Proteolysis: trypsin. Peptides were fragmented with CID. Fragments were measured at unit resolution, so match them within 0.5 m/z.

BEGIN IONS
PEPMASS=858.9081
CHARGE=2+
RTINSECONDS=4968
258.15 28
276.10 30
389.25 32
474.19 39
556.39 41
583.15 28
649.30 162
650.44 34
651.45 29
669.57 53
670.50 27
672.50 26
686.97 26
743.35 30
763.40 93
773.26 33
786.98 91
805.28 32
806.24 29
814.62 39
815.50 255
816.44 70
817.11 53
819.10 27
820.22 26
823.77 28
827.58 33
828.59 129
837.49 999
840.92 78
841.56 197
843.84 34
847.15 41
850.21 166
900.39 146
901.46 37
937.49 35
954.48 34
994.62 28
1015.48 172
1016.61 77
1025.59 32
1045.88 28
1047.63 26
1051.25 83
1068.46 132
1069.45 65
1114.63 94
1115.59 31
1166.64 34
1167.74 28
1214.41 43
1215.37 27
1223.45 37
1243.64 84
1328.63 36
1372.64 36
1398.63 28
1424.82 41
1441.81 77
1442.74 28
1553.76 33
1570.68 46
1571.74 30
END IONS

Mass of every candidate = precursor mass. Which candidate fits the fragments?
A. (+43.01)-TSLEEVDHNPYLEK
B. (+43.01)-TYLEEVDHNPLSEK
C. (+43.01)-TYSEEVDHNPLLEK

The answer is A, (+43.01)-TSLEEVDHNPYLEK. The b and y ions that match come to 20 for A, 7 for B and 8 for C.

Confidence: good, 90%
Peak assignments:
- y8, 1015.48
- prec-H2O 2+, 850.21
- y5, 649.30
- y7, 900.39
- b9, 1068.46
- y9, 1114.63
- y6, 763.40
- y13 2+, 786.98
- y10, 1243.64
- b9-NH3, 1051.25
- y8 isotope, 1016.61
- b12, 1441.81
- b9 isotope, 1069.45
- b13, 1570.68
- b4, 474.19
- y7 isotope, 901.46
- y11, 1372.64
- b11, 1328.63
- y5 isotope, 650.44
- b8, 954.48
- b13-NH3, 1553.76
- y3, 389.25
- y9 isotope, 1115.59
- y2, 276.10
- b13 isotope, 1571.74
- y12 2+, 743.35
- b12 isotope, 1442.74
- y2-H2O, 258.15
- y11 2+, 686.97